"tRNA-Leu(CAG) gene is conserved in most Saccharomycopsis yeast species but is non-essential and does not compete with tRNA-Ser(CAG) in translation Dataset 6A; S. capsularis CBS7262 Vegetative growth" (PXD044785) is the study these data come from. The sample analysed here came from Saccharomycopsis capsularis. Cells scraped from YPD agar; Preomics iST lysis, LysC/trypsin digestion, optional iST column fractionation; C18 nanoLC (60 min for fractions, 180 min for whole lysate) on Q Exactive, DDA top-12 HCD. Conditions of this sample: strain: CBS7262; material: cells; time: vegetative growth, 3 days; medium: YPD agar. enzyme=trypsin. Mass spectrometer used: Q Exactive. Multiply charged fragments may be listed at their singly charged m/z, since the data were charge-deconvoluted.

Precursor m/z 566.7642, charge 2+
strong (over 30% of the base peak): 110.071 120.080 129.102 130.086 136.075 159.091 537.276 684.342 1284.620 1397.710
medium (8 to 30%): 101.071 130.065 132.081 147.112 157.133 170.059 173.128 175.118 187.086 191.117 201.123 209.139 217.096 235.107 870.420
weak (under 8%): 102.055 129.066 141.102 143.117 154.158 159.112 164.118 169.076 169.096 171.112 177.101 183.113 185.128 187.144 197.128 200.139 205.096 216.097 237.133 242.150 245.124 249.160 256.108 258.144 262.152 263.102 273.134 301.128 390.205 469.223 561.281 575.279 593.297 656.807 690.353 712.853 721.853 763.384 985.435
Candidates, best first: {"FDWFFQSR": 0.99}
PTMs: none | Elemental formula: C56H69N13O13 | Calculated mass: 1131.5138 Da | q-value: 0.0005 | Residues the ladder does not order: none
Matched peaks:
120.080: immonium F
159.091: immonium W
684.342: y5
537.276: y4
870.420: y6
101.071: immonium Q
175.118: y1
235.107: a2
263.102: b2
985.435: y7
262.152: y2
390.205: y3
245.124: y2-NH3